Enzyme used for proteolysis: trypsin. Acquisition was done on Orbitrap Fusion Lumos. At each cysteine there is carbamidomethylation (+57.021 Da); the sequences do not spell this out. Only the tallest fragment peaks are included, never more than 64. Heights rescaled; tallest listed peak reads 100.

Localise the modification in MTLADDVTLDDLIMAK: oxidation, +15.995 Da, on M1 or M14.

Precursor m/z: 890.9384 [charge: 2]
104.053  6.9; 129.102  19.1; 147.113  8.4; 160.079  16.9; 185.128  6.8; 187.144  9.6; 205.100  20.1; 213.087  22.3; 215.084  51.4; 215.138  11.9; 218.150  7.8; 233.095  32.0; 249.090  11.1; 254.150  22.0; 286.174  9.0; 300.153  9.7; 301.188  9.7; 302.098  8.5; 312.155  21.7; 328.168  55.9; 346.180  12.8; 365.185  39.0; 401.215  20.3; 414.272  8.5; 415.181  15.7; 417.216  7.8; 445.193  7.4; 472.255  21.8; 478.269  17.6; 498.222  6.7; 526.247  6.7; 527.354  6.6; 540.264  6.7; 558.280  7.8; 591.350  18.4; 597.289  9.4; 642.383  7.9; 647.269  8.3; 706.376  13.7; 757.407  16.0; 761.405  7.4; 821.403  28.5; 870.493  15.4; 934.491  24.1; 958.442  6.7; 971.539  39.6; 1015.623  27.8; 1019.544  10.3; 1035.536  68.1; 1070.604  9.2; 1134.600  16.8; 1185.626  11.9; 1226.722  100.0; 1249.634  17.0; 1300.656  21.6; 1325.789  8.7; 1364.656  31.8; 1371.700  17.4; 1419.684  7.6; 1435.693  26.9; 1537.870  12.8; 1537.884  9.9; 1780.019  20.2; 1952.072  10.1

So it is M14: MTLADDVTLDDLIM[Oxidation]AK. When tested against b2 at 233.095, y3 at 365.185 and y9 at 1035.536, the placement at M14 holds and the placement at M1 does not.

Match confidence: 0.99
Fragment matches: 1035.536 -> y9 | 328.168 -> b3-H2O | 215.084 -> b2-H2O | 971.539 -> y9-CH4SO | 365.185 -> y3 | 233.095 -> b2 | 1364.656 -> y12 | 821.403 -> y7 | 1435.693 -> y13 | 934.491 -> y8 | 1300.656 -> y12-CH4SO | 205.100 -> a2 | 129.102 -> y1-H2O | 591.350 -> y5 | 478.269 -> y4 | 1371.700 -> y13-CH4SO | 1249.634 -> y11 | 1134.600 -> y10 | 757.407 -> y7-CH4SO | 415.181 -> LADD internal | 870.493 -> y8-CH4SO | 706.376 -> y6 | 346.180 -> b3 | 1185.626 -> y11-CH4SO | 215.138 -> TL internal | 301.188 -> y3-CH4SO | 300.153 -> LAD internal | 187.144 -> TL-CO internal | 1070.604 -> y10-CH4SO | 286.174 -> TLA internal | 302.098 -> ADD internal | 414.272 -> y4-CH4SO | 147.113 -> y1 | 647.269 -> b6 | 642.383 -> y6-CH4SO | 218.150 -> y2 | 417.216 -> b4 | 445.193 -> TLDD internal | 104.053 -> imm M | 185.128 -> LA internal | 527.354 -> y5-CH4SO